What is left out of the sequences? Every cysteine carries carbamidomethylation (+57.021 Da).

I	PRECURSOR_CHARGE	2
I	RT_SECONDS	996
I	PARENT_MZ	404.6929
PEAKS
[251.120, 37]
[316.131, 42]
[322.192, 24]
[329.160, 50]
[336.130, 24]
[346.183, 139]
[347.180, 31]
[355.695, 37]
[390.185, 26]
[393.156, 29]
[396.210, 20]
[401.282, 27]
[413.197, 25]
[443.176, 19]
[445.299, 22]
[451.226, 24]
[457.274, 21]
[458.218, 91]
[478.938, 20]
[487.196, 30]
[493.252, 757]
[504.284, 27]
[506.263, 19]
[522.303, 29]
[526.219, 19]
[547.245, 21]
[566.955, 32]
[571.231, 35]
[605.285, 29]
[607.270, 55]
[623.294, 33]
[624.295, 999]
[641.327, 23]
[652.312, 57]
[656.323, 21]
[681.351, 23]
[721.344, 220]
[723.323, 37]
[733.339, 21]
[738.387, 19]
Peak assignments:
m/z 346.183: y3 +NGR
m/z 493.252: y4 +F
m/z 624.295: y5 +M
m/z 721.344: y6 +P
m/z 316.131: b3 +SPM
m/z 329.160: y3-NH3
m/z 607.270: y5-NH3
m/z 393.156: int. MFN
Possible sequences:
1) SPMFNGR (almost certain, 99%)
Calculated monoisotopic mass: 807.3698 Da
Error: +1.8 ppm
Bond coverage: 4 of 6
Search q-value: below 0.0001
From protein: tRNA uridine 5-carboxymethylaminomethyl modification enzyme MnmG (mnmG, A5FL86)
Location: 261-267
Precursor neutral mass: 807.371 Da
Order not fixed by the main ion series: N5-R7

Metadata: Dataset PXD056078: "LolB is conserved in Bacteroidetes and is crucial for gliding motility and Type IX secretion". Source species: Flavobacterium johnsoniae. Enzyme: trypsin. Acquisition instrument: timsTOF Pro.